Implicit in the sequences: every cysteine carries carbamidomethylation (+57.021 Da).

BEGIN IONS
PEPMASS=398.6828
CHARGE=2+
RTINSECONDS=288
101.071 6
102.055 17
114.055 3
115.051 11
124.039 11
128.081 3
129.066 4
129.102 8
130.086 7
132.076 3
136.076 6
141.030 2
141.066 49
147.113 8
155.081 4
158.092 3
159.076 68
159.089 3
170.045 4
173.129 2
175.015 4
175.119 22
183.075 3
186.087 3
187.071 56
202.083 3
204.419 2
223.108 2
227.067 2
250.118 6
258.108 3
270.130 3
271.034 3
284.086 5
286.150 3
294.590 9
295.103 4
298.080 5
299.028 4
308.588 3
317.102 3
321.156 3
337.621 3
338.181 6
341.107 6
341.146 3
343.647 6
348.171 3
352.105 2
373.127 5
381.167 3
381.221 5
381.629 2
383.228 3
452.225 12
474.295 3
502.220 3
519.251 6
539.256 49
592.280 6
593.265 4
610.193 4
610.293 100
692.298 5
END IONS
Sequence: GEASNYR (0.99)
Chemical formula: C32H49N11O13; Calculated monoisotopic mass: 795.3511 Da; Precursor error: -0.1 ppm; Measured neutral mass: 795.351 Da; Stretches of unproven order: G1-E2
Identified fragments:
102.055	immonium E
136.076	immonium Y
158.092	y1-NH3
159.076	a2
175.119	y1
187.071	b2
202.083	internal SN
258.108	b3
270.130	y4^2
321.156	y2-NH3
338.181	y2
452.225	y3
539.256	y4
592.280	y5-H2O
593.265	y5-NH3
610.293	y5

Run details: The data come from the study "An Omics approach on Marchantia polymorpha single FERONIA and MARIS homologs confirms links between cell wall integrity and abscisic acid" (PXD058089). Organism(s): Marchantia polymorpha. Experimental condition: run type: fraction series; material: thallus with rhizoids; pooled conditions: Tak-1, Tak-2, Mpfer-1, Mpmri-1; extract: strong cation exchange fractionation; fraction: SCX fraction 5. Enzymatic digestion was performed using trypsin. Instrument used: Q Exactive Plus. Fragmentation used: HCD.